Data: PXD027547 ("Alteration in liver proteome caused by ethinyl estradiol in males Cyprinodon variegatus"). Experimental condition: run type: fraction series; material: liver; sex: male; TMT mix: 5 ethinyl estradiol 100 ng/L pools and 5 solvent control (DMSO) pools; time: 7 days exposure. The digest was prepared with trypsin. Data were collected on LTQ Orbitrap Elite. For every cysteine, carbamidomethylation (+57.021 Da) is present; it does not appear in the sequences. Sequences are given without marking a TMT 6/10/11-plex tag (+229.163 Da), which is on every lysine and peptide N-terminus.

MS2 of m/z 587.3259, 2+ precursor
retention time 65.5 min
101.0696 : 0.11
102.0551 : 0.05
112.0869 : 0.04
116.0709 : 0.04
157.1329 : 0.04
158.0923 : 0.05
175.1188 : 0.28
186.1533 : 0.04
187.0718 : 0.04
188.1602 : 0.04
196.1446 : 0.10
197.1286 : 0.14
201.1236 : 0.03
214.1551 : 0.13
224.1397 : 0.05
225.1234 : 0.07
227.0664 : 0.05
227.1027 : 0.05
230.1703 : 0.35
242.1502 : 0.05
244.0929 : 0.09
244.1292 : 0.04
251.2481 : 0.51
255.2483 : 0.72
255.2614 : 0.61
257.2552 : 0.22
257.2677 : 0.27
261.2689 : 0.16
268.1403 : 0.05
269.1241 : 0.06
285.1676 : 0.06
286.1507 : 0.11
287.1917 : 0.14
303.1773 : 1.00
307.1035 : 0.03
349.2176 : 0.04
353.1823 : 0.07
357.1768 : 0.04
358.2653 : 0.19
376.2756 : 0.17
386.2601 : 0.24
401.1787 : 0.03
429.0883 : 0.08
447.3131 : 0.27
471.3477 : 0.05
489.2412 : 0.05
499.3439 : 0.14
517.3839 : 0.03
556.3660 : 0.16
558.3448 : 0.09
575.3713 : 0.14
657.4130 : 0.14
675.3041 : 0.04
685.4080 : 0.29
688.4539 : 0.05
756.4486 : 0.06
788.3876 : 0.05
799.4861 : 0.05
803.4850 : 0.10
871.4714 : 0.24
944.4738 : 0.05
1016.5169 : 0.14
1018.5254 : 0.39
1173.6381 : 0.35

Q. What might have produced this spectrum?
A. GVLGEADQR
Chance of being right: 0.99

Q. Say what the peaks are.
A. y1 175.1188; y2 303.1773; y4 489.2412; y6 675.3041; y7 788.3876; b1 287.1917; b2 386.2601; b3 499.3439; b4 556.3660; b5 685.4080; b6 756.4486; b7 871.4714; y1-NH3 158.0923; y2-H2O 285.1676; y2-NH3 286.1507; y3-NH3 401.1787; a2 358.2653; a3 471.3477; a5 657.4130; parent 1173.6381; Q immonium 101.0696; E immonium 102.0551; R-NH3 immonium 112.0869; cleaved tag 230.1703

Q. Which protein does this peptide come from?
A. Alanine--tRNA ligase (AARS, A0A3Q2FR60), residues 466 to 474.

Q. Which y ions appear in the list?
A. y1, y2, y4, y6 and y7.

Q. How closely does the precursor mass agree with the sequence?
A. Compared with the calculated m/z (587.3249), the error amounts to +1.7 ppm.